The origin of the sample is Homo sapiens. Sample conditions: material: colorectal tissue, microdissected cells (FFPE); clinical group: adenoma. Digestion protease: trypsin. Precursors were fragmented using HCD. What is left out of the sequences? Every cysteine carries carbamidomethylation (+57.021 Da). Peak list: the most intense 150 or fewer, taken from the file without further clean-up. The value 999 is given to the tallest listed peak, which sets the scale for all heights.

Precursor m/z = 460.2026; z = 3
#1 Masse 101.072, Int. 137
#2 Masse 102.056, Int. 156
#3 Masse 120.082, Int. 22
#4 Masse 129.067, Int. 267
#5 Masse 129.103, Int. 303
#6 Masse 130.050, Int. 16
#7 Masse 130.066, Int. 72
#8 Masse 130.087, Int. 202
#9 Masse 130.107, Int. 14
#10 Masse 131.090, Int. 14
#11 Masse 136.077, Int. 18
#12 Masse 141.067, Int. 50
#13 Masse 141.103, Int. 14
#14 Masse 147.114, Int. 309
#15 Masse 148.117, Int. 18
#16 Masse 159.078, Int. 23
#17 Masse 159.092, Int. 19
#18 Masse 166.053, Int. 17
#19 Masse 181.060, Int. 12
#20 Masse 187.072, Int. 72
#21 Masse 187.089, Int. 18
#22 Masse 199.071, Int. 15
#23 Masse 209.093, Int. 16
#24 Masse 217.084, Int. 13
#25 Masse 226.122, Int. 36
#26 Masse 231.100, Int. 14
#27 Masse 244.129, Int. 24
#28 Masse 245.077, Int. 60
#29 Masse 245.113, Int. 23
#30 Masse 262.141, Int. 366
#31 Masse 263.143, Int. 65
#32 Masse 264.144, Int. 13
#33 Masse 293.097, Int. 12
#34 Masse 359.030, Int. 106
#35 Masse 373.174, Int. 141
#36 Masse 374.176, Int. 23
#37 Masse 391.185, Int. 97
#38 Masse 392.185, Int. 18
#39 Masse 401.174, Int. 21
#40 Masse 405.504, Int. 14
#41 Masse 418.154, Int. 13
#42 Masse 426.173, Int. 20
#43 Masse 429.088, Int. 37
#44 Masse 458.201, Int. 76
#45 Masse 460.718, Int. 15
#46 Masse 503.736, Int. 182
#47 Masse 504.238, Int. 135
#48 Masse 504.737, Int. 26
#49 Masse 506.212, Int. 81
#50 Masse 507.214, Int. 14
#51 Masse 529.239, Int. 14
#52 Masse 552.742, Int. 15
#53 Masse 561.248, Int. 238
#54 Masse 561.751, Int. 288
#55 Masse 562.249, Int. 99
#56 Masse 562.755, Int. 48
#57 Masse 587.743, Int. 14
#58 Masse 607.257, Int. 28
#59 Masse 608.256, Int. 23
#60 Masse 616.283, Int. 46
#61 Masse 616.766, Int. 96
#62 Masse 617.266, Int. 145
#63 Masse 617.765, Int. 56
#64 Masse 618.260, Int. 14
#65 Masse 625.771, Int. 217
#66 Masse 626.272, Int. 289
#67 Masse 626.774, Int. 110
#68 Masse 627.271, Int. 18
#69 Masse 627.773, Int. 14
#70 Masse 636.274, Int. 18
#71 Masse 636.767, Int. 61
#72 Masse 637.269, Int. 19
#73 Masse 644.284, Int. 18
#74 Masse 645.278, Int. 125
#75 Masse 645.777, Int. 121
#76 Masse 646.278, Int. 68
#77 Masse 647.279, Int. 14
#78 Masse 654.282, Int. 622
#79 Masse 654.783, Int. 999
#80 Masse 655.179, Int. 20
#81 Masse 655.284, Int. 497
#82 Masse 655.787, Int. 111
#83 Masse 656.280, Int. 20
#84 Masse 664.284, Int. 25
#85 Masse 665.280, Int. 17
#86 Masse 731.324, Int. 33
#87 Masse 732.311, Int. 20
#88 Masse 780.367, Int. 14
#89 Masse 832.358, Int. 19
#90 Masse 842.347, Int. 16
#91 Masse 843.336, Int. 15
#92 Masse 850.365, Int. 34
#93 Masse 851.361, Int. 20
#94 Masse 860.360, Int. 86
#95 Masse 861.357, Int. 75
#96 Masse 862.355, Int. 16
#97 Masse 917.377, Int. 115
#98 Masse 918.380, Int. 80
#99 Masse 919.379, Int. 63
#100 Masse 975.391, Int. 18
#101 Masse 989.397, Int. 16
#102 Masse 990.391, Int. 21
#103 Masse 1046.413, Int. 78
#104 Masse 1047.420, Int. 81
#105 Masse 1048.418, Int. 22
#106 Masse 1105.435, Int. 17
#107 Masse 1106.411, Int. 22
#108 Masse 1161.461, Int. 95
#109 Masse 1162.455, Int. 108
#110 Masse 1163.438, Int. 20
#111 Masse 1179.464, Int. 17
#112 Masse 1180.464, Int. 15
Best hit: AGEN[Deamidated]RWGTDEDK
ID confidence: 99%
Modified residues: deamidation on N4
Molecular formula: C56H83N17O24
Explained intensity: 80%
Source protein: Annexin A3 (ANXA3, P12429)
Protein positions: 185-196
Protein's organism: Homo sapiens
Neutral mass: 1377.586 Da
Residues the ladder does not order: none
Ion assignments:
ion	m/z
a2	101.072
imm E	102.056
b2	129.067
y1-H2O	129.103
y1-NH3	130.087
y1-NH3 isotope	131.090
int. GT-H2O	141.067
y1	147.114
y1 isotope	148.117
int. GT	159.078
imm W	159.092
int. GE	187.072
y3-H2O 2+	187.089
int. TD-H2O	199.071
int. TD	217.084
y2-H2O	244.129
int. EN[Deamidated]	245.077
y2-NH3	245.113
y2	262.141
y2 isotope	263.143
y2 2nd isotope	264.144
y3-H2O	373.174
y3-H2O isotope	374.176
y3	391.185
y3 isotope	392.185
int. GEN[Deamidated]R	458.201
y8 2+	503.736
y8 2+ isotope	504.238
y8 2+ 2nd isotope	504.737
y4	506.212
y4 isotope	507.214
b5	529.239
y9-NH3 2+	552.742
y9 2+	561.248
y9 2+ isotope	561.751
y9 2+ 2nd isotope	562.249
y9 2+ 3rd isotope	562.755
y5	607.257
y10-H2O 2+	616.766
y10-H2O 2+ isotope	617.266
y10-H2O 2+ 2nd isotope	617.765
y10 2+	625.771
y10 2+ isotope	626.272
y10 2+ 2nd isotope	626.774
y10 2+ 3rd isotope	627.271
y11-H2O 2+	645.278
y11-H2O 2+ isotope	645.777
y11-H2O 2+ 2nd isotope	646.278
y11 2+	654.282
y11 2+ isotope	654.783
y11 2+ 2nd isotope	655.284
y11 2+ 3rd isotope	655.787
y6	664.284
y7-H2O	832.358
y7	850.365
y7 isotope	851.361